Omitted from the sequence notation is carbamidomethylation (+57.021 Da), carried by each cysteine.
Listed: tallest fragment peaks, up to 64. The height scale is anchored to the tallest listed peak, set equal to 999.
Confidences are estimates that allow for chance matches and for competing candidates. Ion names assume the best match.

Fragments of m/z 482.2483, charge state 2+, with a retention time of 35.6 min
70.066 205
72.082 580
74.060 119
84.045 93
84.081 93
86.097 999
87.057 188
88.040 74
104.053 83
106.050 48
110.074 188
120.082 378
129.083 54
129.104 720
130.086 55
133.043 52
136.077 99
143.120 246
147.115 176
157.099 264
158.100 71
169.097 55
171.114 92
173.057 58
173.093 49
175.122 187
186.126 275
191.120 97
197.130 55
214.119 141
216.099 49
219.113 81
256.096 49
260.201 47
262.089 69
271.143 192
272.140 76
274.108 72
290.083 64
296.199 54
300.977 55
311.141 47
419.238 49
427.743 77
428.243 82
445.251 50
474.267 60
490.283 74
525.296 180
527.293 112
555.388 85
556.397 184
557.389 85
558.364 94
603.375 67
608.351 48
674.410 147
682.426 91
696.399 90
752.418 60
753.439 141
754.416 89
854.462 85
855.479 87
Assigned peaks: imm(L/I) (86.097), y1 (175.122), y6 (674.410), imm(E-H2O) (84.045), imm(M) (104.053), y4 (490.283), a2 (262.089), y5 (603.375), b2 (290.083), a1 (133.043), y3 (419.238)
ID: CEALAMLR
Probability correct: 70%
Measured neutral mass: 962.482 Da

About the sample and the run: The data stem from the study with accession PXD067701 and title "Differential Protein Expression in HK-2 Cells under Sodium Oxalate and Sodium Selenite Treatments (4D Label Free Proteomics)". Derived from Homo sapiens. Peptides were generated by digestion with trypsin. How were the spectra acquired? On Q Exactive, using HCD.